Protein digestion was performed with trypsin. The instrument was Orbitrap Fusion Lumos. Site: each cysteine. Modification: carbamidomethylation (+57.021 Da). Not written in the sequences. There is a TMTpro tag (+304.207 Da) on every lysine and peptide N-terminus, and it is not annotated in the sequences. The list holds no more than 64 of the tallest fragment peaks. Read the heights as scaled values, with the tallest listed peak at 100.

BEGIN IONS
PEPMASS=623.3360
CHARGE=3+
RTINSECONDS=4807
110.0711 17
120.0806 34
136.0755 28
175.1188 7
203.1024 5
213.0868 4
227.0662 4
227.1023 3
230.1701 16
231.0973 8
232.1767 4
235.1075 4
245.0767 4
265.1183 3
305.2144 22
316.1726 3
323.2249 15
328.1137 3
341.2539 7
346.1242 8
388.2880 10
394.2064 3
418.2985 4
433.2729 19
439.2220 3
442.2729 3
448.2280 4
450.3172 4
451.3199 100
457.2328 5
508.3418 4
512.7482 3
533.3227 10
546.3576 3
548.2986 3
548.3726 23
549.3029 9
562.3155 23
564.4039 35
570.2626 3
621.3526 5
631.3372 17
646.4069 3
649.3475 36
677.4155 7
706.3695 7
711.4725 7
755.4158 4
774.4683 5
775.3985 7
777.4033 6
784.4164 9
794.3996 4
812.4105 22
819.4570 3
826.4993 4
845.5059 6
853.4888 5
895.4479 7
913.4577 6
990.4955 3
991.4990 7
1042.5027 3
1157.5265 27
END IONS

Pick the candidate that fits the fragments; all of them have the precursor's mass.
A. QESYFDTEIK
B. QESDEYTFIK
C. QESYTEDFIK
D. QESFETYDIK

Answer: C, QESYTEDFIK.

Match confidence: 99%
Identified fragments:
- 451.3199: y1
- 649.3475: b3
- 564.4039: y2
- 120.0806: immonium F
- 136.0755: immonium Y
- 1157.5265: b7
- 562.3155: b2
- 812.4105: b4
- 305.2144: tag ion
- 433.2729: b1
- 631.3372: b3-18
- 784.4164: a4
- 231.0973: internal-TE
- 346.1242: internal-TED
- 895.4479: b5-18
- 711.4725: y3
- 913.4577: b5
- 621.3526: a3
- 203.1024: internal-TE-28
- 794.3996: b4-18
- 826.4993: y4
- 227.0662: internal-ED-18
- 245.0767: internal-ED
- 213.0868: internal-TE-18
- 1042.5027: b6
- 328.1137: internal-TED-18
- 265.1183: internal-YT